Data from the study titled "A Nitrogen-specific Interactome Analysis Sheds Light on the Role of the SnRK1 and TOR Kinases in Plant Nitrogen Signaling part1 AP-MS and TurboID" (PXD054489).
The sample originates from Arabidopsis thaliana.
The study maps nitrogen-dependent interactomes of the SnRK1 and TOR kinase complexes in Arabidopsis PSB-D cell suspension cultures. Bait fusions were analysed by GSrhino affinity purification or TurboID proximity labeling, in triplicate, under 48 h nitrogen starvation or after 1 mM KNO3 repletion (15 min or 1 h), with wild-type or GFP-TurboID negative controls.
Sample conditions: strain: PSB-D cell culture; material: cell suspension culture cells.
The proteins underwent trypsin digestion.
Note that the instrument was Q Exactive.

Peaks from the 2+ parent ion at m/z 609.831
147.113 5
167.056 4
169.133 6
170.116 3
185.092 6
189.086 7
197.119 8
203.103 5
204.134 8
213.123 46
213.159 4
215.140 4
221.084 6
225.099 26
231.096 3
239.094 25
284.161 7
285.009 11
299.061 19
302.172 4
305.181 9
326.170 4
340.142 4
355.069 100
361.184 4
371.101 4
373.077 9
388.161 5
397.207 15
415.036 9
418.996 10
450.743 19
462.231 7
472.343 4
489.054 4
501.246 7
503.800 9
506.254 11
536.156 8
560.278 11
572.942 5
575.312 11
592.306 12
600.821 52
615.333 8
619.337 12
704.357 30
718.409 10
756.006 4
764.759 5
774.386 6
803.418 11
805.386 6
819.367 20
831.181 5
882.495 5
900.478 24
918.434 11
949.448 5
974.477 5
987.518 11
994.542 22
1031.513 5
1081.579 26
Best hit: HSYLVLSNTGK (0.90)
Modified residues: none
Calculated monoisotopic mass: 1217.6404 Da
Explained intensity: 25%
Cleavages seen: 9 of 10
Peak annotations: 147.113 y1 | 204.134 y2 | 225.099 b2 | 305.181 y3 | 388.161 b3 | 501.246 b4 | 506.254 y5 | 600.821 prec-H2O++ | 619.337 y6 | 718.409 y7 | 994.542 y9 | 1081.579 y10